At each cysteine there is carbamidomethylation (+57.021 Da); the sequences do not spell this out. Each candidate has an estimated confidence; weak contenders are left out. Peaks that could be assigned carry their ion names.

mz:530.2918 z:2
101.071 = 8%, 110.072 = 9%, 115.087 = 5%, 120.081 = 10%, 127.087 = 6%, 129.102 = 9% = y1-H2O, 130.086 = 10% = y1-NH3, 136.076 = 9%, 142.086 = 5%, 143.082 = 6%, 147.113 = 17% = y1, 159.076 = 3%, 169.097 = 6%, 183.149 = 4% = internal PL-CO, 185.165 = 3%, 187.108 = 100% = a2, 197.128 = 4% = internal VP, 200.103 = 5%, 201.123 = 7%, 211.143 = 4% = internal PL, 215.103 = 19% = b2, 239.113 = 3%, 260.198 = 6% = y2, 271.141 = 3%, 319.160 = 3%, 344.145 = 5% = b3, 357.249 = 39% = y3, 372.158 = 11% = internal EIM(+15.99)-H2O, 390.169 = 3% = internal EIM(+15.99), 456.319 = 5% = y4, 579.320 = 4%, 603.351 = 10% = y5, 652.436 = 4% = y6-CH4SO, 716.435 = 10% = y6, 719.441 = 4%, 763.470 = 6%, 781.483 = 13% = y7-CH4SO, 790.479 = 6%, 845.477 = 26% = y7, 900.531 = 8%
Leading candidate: DVEIM(+15.99)VPLK [secure, 99%]
Modifications: oxidation on M5 | Theoretical neutral mass: 1058.5682 Da | Matched intensity: 71% | Bonds covered: 7 of 8 | Protein match: Titin isoform X1 (ttn.1, A0AC58GHJ4) | Organism: Danio rerio

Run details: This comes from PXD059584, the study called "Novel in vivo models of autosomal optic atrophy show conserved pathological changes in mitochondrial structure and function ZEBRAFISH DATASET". This one is from Danio rerio. Digestion: trypsin. Measurements were performed with Q Exactive as the instrument. Charge deconvolution was applied to those fragments whose charge was readable.